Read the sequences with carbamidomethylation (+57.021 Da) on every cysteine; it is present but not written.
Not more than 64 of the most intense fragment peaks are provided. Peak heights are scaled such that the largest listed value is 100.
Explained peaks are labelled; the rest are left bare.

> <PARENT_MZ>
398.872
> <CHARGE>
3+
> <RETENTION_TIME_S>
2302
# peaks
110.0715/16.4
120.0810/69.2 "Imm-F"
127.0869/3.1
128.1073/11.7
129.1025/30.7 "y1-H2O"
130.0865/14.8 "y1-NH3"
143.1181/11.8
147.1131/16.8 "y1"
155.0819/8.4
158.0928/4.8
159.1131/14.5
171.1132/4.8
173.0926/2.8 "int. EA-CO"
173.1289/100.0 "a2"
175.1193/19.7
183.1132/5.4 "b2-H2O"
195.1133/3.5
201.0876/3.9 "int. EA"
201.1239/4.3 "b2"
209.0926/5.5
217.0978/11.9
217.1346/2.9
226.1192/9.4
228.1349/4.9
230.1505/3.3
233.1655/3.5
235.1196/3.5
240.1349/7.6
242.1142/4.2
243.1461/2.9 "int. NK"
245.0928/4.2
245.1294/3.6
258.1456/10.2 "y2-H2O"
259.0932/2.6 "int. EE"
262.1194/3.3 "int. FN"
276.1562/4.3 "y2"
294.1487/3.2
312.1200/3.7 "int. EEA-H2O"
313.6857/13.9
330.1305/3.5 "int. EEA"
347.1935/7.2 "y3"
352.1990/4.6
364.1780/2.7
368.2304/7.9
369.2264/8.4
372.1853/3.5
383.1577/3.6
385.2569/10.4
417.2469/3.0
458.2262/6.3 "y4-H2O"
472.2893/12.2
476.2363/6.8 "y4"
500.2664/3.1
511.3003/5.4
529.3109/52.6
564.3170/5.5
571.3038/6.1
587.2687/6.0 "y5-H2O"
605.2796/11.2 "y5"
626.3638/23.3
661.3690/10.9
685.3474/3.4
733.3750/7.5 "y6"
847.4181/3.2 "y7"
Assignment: SIFNKEEAEK, 0.99
PTMs: none
Theoretical neutral mass: 1193.5928 Da
Explained intensity: 48%
Neutral mass: 1193.594 Da

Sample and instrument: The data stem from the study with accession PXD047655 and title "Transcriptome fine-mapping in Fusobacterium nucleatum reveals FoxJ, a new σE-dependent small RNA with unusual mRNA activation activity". The sample was prepared from Fusobacterium nucleatum subsp. nucleatum ATCC 23726. The sample: strain: ATCC 23726; material: cells; genome: NZ_CP028109.1. The digesting enzyme was trypsin. Fragment spectra were generated by HCD and measured on Orbitrap Fusion.